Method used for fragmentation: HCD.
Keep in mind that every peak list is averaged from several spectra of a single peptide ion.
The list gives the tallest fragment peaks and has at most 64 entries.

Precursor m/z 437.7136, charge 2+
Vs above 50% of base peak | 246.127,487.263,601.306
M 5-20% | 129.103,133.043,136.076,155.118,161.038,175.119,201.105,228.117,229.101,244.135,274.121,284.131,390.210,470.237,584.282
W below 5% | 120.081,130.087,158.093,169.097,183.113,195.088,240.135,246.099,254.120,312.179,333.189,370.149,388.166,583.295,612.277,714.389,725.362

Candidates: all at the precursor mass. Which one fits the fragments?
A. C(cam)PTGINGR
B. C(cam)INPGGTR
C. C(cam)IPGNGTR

B = C(cam)INPGGTR. Series b and y, matched ions: 2 for A, 9 for B and 5 for C.

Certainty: 99%
Fragment annotation:
ion	m/z
a2	246.127
y5	487.263
y6	601.306
y1	175.119
a1	133.043
b2	274.121
y4	390.210
y6-17	584.282
y5^2+	244.135
y5-17	470.237
y6-18	583.295
y1-17	158.093
y7	714.389
b3	388.166
y3	333.189